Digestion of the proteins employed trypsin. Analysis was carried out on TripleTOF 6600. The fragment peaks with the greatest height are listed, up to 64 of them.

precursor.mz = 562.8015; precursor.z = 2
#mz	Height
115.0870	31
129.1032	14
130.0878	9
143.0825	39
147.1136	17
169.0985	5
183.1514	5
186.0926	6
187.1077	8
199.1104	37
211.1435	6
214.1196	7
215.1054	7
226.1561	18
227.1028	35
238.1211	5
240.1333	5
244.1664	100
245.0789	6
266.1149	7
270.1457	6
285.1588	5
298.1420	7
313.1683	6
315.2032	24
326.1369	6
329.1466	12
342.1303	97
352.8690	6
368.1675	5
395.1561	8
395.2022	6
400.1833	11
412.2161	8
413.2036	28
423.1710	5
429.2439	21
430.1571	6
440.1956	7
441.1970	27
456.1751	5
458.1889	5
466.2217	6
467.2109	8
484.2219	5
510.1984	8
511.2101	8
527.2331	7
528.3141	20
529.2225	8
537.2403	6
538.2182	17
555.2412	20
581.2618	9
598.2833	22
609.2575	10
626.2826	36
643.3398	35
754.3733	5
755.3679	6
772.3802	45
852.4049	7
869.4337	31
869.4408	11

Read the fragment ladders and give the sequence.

Precursor m/z = 562.8015, charge = 2+, neutral mass = 1123.588 Da.

y ladder as read from the C-terminus, with water plus a proton (19.018) as the base:
y1 147.1136: +128.0958 = K
y2 244.1664: +97.0528 = P
y3 315.2032: +71.0368 = A
y4 429.2439: +114.0407 = N
y5 528.3141: +99.0702 = V
y6 643.3398: +115.0257 = D
y7 772.3802: +129.0404 = E
y8 869.4337: +97.0535 = P
Remainder from the last y ion to MH+: 255.16 = a gap consistent with R + V

The steps fix [255.16]PEDVNAPK, where a mass stands for residues that they leave open.

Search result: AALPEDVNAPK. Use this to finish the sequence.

Gap 255.16 -> AAL (255.158)
Total: 1123.587 Da calculated, 1123.588 Da from the precursor.

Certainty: almost certain, 99%
Peak assignments:
147.11 y1
244.17 y2
315.20 y3
429.24 y4
528.31 y5
643.34 y6
772.38 y7
869.43 y8
143.08 b2
129.10 y1-H2O
130.09 y1-NH3
226.16 y2-H2O
412.22 y4-NH3
313.17 y6-H2O 2+
754.37 y7-H2O
755.37 y7-NH3
852.40 y8-NH3
115.09 a2
329.15 internal-DVN
342.13 internal-PED
400.18 internal-DVNA
441.20 internal-PEDV
458.19 internal-EDVN
555.24 internal-PEDVN
626.28 internal-PEDVNA